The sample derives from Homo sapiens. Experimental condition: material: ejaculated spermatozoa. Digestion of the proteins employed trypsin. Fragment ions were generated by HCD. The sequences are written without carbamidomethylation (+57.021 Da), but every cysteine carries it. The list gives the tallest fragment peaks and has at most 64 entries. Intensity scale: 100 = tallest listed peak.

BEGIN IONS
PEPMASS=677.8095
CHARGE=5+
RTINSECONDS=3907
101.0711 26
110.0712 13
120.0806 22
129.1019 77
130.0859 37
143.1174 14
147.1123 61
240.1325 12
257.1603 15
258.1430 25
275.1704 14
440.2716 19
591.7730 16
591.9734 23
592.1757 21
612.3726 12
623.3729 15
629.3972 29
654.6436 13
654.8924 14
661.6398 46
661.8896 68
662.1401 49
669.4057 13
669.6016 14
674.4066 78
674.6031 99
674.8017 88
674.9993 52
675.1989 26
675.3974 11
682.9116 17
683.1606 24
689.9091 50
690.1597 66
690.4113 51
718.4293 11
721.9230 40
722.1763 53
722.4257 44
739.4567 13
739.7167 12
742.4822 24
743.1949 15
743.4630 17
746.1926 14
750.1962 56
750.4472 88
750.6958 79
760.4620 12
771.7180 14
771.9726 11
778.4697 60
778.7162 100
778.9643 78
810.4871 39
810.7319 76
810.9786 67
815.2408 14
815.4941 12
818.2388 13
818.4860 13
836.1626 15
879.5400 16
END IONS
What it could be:
- VSEDLRSRIEVLKRKVIEKVQHIQLLQK - low, 60%
- none of these - low, 40%
Annotation: 147.11 -> y1; 275.17 -> y2; 629.40 -> y5; 742.48 -> y6; 879.54 -> y7; 440.27 -> y7²⁺; 760.46 -> b19³⁺; 836.16 -> b21³⁺; 129.10 -> y1-H2O; 130.09 -> y1-NH3; 257.16 -> y2-H2O; 258.14 -> y2-NH3; 612.37 -> y5-NH3; 674.41 -> precursor-NH3⁵⁺; 101.07 -> immonium Q; 110.07 -> immonium H; 674.60 -> precursor-NH3⁵⁺ 13C; 674.80 -> precursor-NH3⁵⁺ 13C2; 675.00 -> precursor-NH3⁵⁺ 13C3